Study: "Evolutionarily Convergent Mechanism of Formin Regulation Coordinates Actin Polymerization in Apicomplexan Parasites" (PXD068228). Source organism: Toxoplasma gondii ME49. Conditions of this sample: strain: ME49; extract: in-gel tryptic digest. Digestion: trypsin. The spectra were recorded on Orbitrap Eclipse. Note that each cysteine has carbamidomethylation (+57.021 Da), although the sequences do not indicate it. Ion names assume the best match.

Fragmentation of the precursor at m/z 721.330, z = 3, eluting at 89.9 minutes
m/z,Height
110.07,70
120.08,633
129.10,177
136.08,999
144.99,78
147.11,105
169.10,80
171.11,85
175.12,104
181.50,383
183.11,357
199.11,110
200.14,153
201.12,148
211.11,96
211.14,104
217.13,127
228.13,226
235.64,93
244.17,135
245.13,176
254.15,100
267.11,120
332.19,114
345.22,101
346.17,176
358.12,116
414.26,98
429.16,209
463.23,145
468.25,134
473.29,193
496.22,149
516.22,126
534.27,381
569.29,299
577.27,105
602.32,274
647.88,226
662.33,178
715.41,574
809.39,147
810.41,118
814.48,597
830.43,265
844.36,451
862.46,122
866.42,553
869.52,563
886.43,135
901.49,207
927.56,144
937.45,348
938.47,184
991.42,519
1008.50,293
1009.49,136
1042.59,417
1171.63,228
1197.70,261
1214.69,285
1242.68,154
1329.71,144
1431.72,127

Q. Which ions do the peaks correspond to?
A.
Imm-F	120.08
y1-H2O	129.10
Imm-Y	136.08
y1	147.11
a2	171.11
b2	199.11
y2-H2O	200.14
y2-NH3	201.12
y3	332.19
y4	463.23
internal PQEI	468.25
y5	534.27
b5	569.29
y6	662.33
y7	809.39
b7	844.36
y8	866.42
y9	937.45
b8	991.42
y10	1008.50

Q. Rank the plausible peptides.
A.
* TPQEICDFYAAGFQAMNAK, 0.99

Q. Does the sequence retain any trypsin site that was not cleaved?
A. There are none.